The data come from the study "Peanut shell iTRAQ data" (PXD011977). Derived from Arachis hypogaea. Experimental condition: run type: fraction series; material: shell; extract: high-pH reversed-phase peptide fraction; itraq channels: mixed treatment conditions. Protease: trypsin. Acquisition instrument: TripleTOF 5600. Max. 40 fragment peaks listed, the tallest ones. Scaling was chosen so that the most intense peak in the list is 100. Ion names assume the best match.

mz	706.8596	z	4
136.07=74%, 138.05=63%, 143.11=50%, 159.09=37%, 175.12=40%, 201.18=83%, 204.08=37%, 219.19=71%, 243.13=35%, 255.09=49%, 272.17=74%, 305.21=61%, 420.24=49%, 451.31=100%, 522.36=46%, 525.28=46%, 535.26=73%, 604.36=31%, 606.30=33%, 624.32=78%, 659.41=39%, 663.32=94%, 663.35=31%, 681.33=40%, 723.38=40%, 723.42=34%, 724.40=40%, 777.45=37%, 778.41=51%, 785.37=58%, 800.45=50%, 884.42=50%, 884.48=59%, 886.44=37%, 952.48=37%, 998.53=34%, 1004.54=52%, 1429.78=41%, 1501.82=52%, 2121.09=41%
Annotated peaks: {"305.21": "whole tag", "420.24": "b1", "451.31": "y1", "522.36": "y2", "606.30": "b3-H2O", "624.32": "b3", "659.41": "y3", "723.42": "b4", "884.48": "y5-NH3", "998.53": "y6-H2O"}
Putative IDs:
  (+304.21)-DGFVM(+15.99)GEGAGVLLLEDLEHAK(+304.21) [90%]
Modified residues: an iTRAQ 8-plex tag on the N-terminus, oxidation on M5 and an iTRAQ 8-plex tag on K21
Formula: C111[13C]14H202N30[15N]2O39S
Calculated monoisotopic mass: 2823.4938 Da
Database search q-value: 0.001
Precursor neutral mass: 2823.409 Da
Stretches of unproven order: G2-F3, M5-E18